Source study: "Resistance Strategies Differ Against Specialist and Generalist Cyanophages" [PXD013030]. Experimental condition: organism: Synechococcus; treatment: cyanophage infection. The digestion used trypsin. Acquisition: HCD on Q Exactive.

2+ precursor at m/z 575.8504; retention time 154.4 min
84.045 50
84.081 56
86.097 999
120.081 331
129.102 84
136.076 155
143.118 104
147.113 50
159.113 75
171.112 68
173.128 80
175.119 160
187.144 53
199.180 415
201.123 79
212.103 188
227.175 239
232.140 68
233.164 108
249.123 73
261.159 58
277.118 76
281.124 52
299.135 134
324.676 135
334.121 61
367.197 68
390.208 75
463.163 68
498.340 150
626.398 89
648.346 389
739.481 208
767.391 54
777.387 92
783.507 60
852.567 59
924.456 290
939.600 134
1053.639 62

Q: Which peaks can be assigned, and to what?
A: [(175.119, "y1"), (498.340, "y4"), (626.398, "y5"), (739.481, "y6"), (852.567, "y7"), (939.600, "y8"), (1053.639, "y9"), (212.103, "b2"), (299.135, "b3"), (281.124, "b3-18"), (84.045, "Imm-Q-17"), (86.097, "Imm-L/I")]

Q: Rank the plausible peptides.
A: PNSILQPLLR
Posterior probability: 99%

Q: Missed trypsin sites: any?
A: There are none.

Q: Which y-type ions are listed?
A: y1, y4, y5, y6, y7, y8 and y9.

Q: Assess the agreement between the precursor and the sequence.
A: Compared with the calculated m/z (575.8508), the error amounts to -0.6 ppm.